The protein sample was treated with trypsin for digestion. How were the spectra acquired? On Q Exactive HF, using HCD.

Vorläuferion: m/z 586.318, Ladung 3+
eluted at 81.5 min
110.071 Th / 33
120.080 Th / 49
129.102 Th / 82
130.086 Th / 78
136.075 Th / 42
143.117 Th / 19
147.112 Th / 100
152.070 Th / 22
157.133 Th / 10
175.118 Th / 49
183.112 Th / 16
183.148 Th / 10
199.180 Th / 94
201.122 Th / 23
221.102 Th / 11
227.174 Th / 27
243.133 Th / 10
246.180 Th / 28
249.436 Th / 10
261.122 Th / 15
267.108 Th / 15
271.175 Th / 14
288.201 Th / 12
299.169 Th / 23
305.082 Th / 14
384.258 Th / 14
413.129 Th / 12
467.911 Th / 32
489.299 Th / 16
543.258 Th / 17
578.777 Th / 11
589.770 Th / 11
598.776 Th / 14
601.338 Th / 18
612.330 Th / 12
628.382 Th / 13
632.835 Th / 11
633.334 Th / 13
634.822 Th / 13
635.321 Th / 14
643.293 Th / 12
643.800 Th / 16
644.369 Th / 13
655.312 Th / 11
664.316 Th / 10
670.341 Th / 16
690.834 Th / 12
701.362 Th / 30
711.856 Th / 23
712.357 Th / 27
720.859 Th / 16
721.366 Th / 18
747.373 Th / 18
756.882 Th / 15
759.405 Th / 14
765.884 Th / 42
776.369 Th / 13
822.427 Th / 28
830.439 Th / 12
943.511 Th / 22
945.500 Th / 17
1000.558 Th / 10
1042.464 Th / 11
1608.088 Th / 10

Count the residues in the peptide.
15 residues.

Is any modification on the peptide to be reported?
No reportable modification.

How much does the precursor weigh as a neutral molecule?
The value is 1755.932 Da, the product of (m/z − 1.00728) and 3.

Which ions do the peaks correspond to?
y1 +K (147.112) | y2 +V (246.180) | y5 +ATA (489.299) | y9 (945.500) | y11 2+ +YR (632.835) | y12 2+ +H (701.362) | y12 3+ (467.911) | y13 2+ +E (765.884) | y14 2+ +L (822.427) | b2 +IL (227.174) | b10 2+ (634.822) | b11 2+ +A (670.341) | b12 2+ +T (720.859) | y1-H2O (129.102) | y1-NH3 (130.086) | y4-NH3 2+ (201.122) | y8-H2O (830.439) | y13-H2O 2+ (756.882) | b12-H2O 2+ (711.856) | b12-NH3 2+ (712.357) | b13-H2O 2+ (747.373) | a2 (199.180) | int(LE) (243.133) | int(EH) (267.108) | immonium H (110.071) | immonium F (120.080) | immonium Y (136.075) | y11 2+ isotope (633.334) | b10 2+ isotope (635.321) | b12 2+ isotope (721.366)

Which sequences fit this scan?
ILEHYRPPFDATAVK (confidence 99%)